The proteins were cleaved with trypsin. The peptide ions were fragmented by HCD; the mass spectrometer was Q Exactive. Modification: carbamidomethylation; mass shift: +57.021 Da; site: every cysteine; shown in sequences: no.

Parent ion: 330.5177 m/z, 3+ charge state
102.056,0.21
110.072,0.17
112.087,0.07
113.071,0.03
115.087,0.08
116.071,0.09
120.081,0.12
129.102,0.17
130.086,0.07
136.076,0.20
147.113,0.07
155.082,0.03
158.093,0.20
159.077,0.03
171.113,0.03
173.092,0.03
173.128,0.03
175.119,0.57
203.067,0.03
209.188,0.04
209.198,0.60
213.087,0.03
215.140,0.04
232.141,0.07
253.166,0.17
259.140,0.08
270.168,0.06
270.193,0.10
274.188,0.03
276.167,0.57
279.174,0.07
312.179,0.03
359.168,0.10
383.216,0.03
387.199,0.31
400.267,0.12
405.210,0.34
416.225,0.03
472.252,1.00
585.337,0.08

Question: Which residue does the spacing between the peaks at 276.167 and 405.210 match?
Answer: The gap amounts to 129.043; the matching residue is glutamate (E) at residue mass 129.043.

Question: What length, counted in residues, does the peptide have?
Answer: Peptide length = 8 residues.

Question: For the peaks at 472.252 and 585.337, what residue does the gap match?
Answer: gap=113.085; residue=leucine or isoleucine (L/I); residue mass=113.084

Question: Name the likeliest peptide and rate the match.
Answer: LRSDLETR
Confidence: near certain, 99%

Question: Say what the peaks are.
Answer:
472.25  b(4)
175.12  y(1)
276.17  y(2)
405.21  y(3)
387.20  y(3)-H2O
102.06  Imm-E
158.09  y(1)-NH3
253.17  b(2)-NH3
359.17  internal RSD
270.19  b(2)
259.14  y(2)-NH3
585.34  b(5)
112.09  Imm-R-NH3
203.07  internal SD

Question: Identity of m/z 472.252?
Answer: The signal at m/z 472.252 corresponds to b(4), namely the first 4 residues (LRSD), charge 1+.

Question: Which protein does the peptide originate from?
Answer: Paramyosin (A0A1I8ISG5), residues 1469 to 1476 (shared; other genes: 4).